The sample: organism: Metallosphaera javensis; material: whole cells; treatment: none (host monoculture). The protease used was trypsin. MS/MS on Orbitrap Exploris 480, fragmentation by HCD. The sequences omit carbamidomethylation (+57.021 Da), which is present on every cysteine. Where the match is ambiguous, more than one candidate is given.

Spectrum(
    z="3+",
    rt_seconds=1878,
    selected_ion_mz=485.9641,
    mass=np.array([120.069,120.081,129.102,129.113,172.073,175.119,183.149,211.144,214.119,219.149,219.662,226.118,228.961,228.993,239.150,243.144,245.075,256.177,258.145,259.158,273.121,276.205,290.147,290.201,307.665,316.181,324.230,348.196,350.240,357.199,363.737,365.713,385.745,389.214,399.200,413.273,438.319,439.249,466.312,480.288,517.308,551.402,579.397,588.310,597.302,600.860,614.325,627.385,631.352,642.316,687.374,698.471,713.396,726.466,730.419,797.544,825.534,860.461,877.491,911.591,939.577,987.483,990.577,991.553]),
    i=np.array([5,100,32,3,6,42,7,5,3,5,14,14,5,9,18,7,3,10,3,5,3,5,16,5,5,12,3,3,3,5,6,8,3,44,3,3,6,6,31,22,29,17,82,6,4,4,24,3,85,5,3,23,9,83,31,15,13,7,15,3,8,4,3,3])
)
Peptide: VRPILFVNKVDR
Confidence in the match: high, 99%
PTMs: none
Chemical formula: C67H114N20O16
Calculated monoisotopic mass: 1454.8722 Da
Share of listed intensity explained: 85%
Order taken from the database: V1-R2, P3-I4
Assignments: 120.081 [b2-NH3++], 129.113 [imm R], 175.119 [y1+], 183.149 [internal PI-CO], 211.144 [internal PI], 214.119 [internal VN], 239.150 [b2-NH3+], 243.144 [internal NK], 256.177 [b2+], 259.158 [y4++], 273.121 [y2-NH3+], 290.147 [y2+], 290.201 [b5++], 307.665 [y5-NH3++], 316.181 [y5++], 324.230 [internal PIL], 357.199 [y6-NH3++], 363.737 [b6++], 365.713 [y6++], 389.214 [y3+], 413.273 [b7++], 438.319 [a4+], 439.249 [y7++], 466.312 [b4+], 480.288 [parent-NH3+++], 517.308 [y4+], 551.402 [a5+], 579.397 [b5+], 600.860 [y10++], 614.325 [y5-NH3+], 631.352 [y5+], 698.471 [a6+], 713.396 [y6-NH3+], 726.466 [b6+], 730.419 [y6+], 797.544 [a7+], 825.534 [b7+], 860.461 [y7-NH3+], 877.491 [y7+], 939.577 [b8+], 990.577 [y8+]